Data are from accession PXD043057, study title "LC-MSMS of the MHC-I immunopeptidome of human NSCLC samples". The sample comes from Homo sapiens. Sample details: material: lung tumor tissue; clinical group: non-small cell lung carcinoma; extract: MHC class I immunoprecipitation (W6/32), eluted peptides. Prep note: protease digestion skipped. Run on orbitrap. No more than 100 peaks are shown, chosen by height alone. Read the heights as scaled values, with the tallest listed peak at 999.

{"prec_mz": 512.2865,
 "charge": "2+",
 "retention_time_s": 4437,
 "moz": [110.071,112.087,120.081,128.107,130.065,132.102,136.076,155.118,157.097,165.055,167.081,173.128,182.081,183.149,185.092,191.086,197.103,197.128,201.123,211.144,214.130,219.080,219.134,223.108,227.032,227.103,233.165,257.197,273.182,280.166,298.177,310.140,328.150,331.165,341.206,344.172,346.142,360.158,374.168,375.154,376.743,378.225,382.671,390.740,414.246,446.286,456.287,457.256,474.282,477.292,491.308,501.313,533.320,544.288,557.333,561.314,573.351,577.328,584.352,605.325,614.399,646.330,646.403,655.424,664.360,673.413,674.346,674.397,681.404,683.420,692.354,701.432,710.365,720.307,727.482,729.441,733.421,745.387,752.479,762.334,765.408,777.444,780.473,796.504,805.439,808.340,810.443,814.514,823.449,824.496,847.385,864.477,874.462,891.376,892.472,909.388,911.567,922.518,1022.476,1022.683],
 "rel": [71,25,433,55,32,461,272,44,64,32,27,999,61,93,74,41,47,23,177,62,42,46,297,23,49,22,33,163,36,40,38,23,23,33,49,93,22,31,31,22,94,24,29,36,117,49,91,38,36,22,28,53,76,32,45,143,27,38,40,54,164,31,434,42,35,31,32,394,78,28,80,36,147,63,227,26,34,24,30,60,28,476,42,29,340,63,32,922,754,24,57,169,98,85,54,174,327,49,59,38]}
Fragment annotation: 132.102 y1 | 219.134 y2 | 823.449 y7 | 922.518 y8 | 201.123 b2 | 414.246 b4 | 561.314 b5 | 674.397 b6 | 805.439 b7 | 892.472 b8 | 544.288 b5-NH3 | 874.462 b8-H2O | 173.128 a2 | 533.320 a5 | 646.403 a6 | 777.444 a7 | 864.477 a8 | 474.282 GRFL internal | 112.087 imm. R-NH3 | 120.081 imm. F
Candidates:
#1 TVGRFLMSL - 99%
Mods: none
Chemical formula: C46H78N12O12S
Calculated monoisotopic mass: 1022.5583 Da
Mass error: +0.2 ppm
Share of listed intensity explained: 50%
Cleavages seen: 7 of 8
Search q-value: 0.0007
Taxon: Homo sapiens
Stretches of unproven order: G3-R4
Looks chimeric with: LPSLLRNVL (2+, m/z 512.83): 211.144 b2 | 298.177 b3 | 501.313 y4 | 614.399 y5 | 727.482 y6 | 814.514 y7 | 911.567 y8